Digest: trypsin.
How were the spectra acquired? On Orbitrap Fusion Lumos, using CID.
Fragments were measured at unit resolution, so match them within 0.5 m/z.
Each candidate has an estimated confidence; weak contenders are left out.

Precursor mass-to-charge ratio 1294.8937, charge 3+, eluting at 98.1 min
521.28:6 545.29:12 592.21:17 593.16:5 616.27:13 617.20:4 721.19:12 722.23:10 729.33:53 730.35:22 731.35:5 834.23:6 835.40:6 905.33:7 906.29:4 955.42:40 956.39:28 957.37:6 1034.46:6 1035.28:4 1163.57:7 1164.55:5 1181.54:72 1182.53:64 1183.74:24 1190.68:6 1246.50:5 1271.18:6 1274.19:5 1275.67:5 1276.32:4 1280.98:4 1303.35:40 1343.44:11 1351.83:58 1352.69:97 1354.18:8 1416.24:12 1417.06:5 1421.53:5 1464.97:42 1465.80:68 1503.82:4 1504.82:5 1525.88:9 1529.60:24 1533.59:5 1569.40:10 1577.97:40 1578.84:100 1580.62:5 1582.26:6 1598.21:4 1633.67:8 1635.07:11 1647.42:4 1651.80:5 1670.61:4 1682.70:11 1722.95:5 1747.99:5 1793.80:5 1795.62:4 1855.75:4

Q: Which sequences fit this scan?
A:
  (+229.16)-VTDALPEPEPPGAM(+15.99)AAS(+79.97)EDEEEEEEALEAMQSR, probability 0.99

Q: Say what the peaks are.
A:
- b9, 1181.54
- b9+i, 1182.53
- y24^2 or b23-18^2, 1351.83
- b5, 729.33
- y26^2, 1464.97
- b7, 955.42
- y23^2, 1303.35
- y28^2, 1577.97
- b7+i, 956.39
- b5+i, 730.35
- y5, 592.21
- b4, 616.27
- y25^2 or b24-18^2, 1416.24
- y6, 721.19
- b3, 545.29
- y8, 905.33
- y4, 521.28
- y7, 834.23
- y12, 1421.53
- b13+i, 1504.82
- y5+i, 593.16
- y13-17, 1533.59
- y8+i, 906.29
- b13, 1503.82
- b4+i, 617.20

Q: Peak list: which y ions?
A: y4, y5, y6, y7, y8, y12, y23, y26 and y28.

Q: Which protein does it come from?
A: Charged multivesicular body protein 3 (CHMP3, Q9Y3E7), residues 184 to 216.

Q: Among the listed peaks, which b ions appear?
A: b3, b4, b5, b7, b9 and b13.